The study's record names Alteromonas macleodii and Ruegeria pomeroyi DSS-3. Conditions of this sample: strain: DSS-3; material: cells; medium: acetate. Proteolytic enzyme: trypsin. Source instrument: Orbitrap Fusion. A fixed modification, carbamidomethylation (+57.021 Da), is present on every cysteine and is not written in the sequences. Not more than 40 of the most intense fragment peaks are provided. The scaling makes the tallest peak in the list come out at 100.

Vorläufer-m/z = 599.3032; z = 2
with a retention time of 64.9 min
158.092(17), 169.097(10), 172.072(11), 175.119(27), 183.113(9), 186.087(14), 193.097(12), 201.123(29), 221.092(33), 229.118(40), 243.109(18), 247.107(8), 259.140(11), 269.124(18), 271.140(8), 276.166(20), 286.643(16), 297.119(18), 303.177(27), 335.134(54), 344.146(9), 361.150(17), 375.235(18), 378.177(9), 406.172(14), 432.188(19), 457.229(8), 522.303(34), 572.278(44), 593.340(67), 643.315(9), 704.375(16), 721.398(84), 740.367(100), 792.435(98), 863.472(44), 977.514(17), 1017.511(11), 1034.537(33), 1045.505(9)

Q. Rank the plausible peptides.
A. YGNAAQAFVTR
Confidence: 99%

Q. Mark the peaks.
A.
y1-NH3 158.09
internal GN 172.07
y1 175.12
internal VT-H2O 183.11
internal NA 186.09
a2 193.10
internal VT 201.12
b2 221.09
internal GNA 243.11
y2-NH3 259.14
internal AAQ 271.14
y2 276.17
b3 335.13
y3 375.24
a4 378.18
b4 406.17
y4 522.30
y5 593.34
y6-NH3 704.38
y6 721.40
y7 792.44
y8 863.47
y9 977.51
y10-NH3 1017.51
y10 1034.54
Likely interfering peptide: LDLDPAPGDAGR (2+), giving b2 229.12, y3 303.18, b4 457.23, y6 572.28, y7 643.32, y8 740.37